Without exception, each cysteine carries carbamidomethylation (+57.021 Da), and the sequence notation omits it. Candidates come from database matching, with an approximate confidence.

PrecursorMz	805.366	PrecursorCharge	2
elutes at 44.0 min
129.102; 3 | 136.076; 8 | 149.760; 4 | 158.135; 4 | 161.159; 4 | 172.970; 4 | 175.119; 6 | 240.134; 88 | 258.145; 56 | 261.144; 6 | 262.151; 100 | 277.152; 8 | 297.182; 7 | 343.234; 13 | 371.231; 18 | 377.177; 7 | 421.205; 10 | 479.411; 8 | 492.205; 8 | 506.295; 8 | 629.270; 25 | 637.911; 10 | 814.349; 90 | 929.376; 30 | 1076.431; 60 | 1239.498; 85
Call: GSLIYFDGQHDDSR
Confidence in the match: 0.99
Theoretical neutral mass: 1608.7168 Da
Cleavages seen: 10 of 13
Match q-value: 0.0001
Protein: Glycerol-3-phosphate dehydrogenase (PF3D7_0306400, O97245)
Protein positions: 207-220
Taxon: Plasmodium falciparum
Precursor neutral mass: 1608.717 Da
Residues the ladder does not order: G1-L3, G8-Q9
Peak assignments: immonium Y at 136.076 | y1 at 175.119 | b3-18 at 240.134 | b3 at 258.145 | y2 at 262.151 | internal IY at 277.152 | a4 at 343.234 | b4 at 371.231 | y3 at 377.177 | y4 at 492.205 | y5 at 629.270 | y7 at 814.349 | y8 at 929.376 | y9 at 1076.431 | y10 at 1239.498

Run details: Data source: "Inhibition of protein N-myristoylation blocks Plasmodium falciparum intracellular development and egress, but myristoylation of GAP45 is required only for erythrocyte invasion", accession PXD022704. Taxonomy: Plasmodium falciparum 3D7. Experimental condition: strain: 3D7; material: schizont-stage parasites (saponin-lysed infected erythrocytes); treatment: vehicle (DMSO); time: 11 hours labelling, 34 to 45 hours post-invasion; medium: RPMI 1640 with Albumax II; extract: YnMyr-labelled proteins, neutravidin enriched. Protein cleavage by trypsin. Spectra from Q Exactive.